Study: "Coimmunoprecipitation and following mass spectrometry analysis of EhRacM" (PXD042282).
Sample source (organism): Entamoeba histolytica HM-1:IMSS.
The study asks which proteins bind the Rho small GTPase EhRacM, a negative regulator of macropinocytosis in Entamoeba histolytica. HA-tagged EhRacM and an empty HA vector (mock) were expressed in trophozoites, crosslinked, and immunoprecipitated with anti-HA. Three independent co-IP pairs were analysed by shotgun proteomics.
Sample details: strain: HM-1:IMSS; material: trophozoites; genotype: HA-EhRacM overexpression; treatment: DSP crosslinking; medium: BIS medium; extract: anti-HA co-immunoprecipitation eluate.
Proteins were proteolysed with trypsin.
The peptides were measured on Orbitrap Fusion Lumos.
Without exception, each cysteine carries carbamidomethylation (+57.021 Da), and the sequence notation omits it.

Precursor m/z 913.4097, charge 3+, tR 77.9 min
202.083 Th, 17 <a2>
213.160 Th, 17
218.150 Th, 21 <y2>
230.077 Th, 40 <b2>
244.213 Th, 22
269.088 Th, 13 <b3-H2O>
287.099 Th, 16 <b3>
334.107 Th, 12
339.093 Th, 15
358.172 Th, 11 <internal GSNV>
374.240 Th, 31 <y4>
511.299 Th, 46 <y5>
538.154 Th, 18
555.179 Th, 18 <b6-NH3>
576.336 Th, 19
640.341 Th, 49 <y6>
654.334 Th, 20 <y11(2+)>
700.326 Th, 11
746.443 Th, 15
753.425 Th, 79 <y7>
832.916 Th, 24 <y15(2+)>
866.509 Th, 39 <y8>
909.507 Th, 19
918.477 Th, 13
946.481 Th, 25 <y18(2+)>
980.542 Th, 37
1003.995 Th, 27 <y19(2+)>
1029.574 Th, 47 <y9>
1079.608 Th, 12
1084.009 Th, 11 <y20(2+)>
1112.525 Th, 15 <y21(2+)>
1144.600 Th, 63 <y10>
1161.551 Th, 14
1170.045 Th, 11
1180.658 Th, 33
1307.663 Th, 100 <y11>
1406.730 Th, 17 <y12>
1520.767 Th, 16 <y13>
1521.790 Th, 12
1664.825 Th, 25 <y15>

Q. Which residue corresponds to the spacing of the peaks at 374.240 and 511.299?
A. Gap of 137.059 observed, consistent with residue mass 137.059 for histidine (H).

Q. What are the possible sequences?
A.
  DNGNNGCN(+0.98)GGLGSNVYDYIIEHGVAK	very high

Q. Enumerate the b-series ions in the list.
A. b2 and b3.